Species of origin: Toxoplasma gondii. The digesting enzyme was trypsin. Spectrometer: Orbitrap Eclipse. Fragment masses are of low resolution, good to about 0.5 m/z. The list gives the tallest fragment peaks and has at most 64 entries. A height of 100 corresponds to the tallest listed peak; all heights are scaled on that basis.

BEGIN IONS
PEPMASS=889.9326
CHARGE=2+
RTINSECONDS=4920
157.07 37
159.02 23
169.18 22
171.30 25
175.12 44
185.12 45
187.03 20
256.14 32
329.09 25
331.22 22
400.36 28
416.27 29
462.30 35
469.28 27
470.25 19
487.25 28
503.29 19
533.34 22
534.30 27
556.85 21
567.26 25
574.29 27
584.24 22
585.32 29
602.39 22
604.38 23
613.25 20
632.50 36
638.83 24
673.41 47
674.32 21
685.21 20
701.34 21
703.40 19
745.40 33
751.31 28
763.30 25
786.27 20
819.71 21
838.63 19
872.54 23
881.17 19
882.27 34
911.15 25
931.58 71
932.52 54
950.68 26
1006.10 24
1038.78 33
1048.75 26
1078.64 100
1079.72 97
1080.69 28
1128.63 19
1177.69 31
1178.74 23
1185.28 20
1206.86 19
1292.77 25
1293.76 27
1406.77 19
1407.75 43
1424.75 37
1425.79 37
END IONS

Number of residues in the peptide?
Its length is 17 residues.

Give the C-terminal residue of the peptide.
R, arginine.

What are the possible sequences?
SPTSNDVFGELVASAER
Conf.: confident, 99%

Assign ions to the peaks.
157.07: a2
175.12: y1
185.12: b2
462.30: y4
469.28: b5-18
487.25: b5
533.34: y5
574.29: a6
584.24: b6-18
585.32: b6-17
602.39: b6
632.50: y6
673.41: a7
701.34: b7
745.40: y7
881.17: precursor-18^2+
931.58: y9
932.52: y9 isotope
1078.64: y10
1177.69: y11
1178.74: y11 isotope
1292.77: y12
1406.77: y13

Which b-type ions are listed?
b2, b5, b6 and b7.

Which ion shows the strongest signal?
At m/z 1078.64: y10, corresponding to the last 10 residues (FGELVASAER), charge 1+.